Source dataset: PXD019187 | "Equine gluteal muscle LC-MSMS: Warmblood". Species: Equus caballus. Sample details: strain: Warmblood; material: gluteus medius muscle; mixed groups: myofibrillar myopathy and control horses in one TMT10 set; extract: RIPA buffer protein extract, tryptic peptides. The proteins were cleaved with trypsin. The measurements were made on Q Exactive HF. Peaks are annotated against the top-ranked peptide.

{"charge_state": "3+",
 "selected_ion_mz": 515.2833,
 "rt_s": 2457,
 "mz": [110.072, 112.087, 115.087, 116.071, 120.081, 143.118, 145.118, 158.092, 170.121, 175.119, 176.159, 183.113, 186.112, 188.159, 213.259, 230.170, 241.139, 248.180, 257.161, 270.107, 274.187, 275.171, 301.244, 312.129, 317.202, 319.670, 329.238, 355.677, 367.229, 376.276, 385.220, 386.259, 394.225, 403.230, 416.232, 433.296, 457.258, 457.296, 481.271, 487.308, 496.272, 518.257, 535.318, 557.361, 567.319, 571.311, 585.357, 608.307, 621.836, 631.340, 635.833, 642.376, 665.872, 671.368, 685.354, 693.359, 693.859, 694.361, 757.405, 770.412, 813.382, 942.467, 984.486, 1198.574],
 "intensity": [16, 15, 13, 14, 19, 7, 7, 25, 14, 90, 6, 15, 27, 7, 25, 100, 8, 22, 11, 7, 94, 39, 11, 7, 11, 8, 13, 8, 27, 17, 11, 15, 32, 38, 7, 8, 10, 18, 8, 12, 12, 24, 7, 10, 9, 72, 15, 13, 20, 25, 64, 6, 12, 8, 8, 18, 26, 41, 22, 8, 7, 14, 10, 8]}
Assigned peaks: 175.119 -> y1; 274.187 -> y2; 403.230 -> y3; 518.257 -> y4; 631.340 -> y5; 394.225 -> y6²⁺; 608.307 -> y12²⁺; 329.238 -> b1; 386.259 -> b2; 457.296 -> b3; 585.357 -> b5; 642.376 -> b6; 757.405 -> b7; 457.258 -> b8²⁺; 571.311 -> b10²⁺; 635.833 -> b11²⁺; 158.092 -> y1-NH3; 257.161 -> y2-NH3; 385.220 -> y3-H2O; 770.412 -> y6-NH3; 942.467 -> y8-NH3; 1198.574 -> y12-NH3; 301.244 -> a1; 557.361 -> a5; 112.087 -> immonium R-NH3; 230.170 -> cleaved tag
Peptide candidates:
#1 [TMT6plex]-VGAGAGDRLDEVR (confidence 99%)
Formula: C61[13C]4H111N20[15N]O22
Error: -2.4 ppm
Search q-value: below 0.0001
Neutral mass: 1542.828 Da
Order taken from the database: G4-A5